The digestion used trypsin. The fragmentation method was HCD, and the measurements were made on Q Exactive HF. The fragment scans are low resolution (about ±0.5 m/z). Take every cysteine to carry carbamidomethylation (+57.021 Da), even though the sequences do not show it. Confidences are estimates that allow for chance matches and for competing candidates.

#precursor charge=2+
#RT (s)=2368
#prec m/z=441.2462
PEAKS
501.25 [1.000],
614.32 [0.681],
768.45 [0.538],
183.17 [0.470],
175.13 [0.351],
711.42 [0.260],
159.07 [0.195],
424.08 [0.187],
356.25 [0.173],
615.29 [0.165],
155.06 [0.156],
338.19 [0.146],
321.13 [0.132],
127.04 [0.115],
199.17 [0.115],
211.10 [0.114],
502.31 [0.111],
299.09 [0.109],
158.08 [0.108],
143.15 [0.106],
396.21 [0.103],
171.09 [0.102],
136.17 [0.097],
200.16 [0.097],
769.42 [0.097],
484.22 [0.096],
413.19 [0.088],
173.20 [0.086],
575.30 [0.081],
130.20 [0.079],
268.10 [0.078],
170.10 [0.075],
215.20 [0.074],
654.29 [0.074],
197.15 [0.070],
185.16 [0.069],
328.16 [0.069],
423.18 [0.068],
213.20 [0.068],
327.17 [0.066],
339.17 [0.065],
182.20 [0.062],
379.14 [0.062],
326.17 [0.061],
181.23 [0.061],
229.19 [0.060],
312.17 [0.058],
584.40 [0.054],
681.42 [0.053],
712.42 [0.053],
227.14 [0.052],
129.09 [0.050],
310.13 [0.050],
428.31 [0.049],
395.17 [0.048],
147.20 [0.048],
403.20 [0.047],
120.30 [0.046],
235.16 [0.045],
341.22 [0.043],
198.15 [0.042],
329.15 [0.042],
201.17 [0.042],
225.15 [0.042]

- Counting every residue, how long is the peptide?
  A total of 7 residues.

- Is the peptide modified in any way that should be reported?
  No, there is none to report.

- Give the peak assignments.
  y(1) +R 175.13
y(2) +Y 338.19
y(3) +Y 501.25
y(4) +I 614.32
y(5) +P 711.42
y(5)(2+) 356.25
y(6) +G 768.45
b(2) +LG 171.09
b(3) +P 268.10
y(1)-17 158.08
y(2)-17 321.13
y(3)-17 484.22
a(2) 143.15
Imm-Y 136.17
y(3) 13C 502.31
y(4) 13C 615.29
y(5) 13C 712.42
y(6) 13C 769.42

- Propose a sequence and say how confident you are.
  LGPIYYR, probability 99%

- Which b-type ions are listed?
  b2 and b3.

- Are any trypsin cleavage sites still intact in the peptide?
  It has none.

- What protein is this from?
  Ras-related protein Rab-21 (RAB21, Q9UL25), residues 84 to 90.

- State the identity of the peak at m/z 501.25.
  Ion: y(3). m/z: 501.25. Corresponds to the last 3 residues (YYR), charge 1+.